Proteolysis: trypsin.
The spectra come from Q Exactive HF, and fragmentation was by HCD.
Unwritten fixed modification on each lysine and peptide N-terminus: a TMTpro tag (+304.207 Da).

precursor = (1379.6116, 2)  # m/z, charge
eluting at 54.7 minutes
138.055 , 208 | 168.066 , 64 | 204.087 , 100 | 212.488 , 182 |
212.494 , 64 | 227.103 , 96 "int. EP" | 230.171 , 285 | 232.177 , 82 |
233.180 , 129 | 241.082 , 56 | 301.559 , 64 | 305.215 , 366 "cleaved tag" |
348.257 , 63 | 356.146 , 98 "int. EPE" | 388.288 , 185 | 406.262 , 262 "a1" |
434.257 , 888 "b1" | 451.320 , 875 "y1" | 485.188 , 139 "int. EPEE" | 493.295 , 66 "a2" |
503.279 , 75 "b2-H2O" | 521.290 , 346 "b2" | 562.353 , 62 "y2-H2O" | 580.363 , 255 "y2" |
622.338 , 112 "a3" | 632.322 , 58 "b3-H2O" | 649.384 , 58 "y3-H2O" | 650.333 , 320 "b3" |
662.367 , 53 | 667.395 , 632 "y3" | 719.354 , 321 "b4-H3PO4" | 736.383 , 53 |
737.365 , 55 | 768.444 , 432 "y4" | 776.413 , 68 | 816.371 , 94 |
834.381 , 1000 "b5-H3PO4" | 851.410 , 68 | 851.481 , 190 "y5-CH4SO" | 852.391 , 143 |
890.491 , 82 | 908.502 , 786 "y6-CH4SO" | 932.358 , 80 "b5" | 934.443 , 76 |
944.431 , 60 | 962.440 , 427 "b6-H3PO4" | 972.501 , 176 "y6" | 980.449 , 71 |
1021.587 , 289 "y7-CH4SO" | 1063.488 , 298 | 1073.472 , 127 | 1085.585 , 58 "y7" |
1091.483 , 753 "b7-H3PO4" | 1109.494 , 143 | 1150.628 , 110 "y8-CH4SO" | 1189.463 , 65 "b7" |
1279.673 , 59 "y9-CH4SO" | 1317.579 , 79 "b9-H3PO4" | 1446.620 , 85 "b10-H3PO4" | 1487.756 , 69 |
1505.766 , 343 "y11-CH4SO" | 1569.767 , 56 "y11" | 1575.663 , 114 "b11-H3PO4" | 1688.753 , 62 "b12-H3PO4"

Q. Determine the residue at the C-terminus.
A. Residue: lysine (K).

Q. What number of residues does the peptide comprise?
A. Residue count: 18.

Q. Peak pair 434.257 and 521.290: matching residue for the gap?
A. That is a gap of 87.033, so it matches serine (S) (residue mass 87.032).

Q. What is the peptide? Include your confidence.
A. {"ESES(ph)DQEPEEEIGM(ox)TSEK": "99%"}

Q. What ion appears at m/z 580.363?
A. The ion observed at m/z 580.363 is y2. It represents the last 2 residues (EK), charge 1+.

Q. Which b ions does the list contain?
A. b1, b2, b3, b5 and b7.

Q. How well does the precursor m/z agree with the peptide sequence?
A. Since the calculated m/z is 1379.6109, the error works out to +0.5 ppm.

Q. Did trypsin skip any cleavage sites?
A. It has none.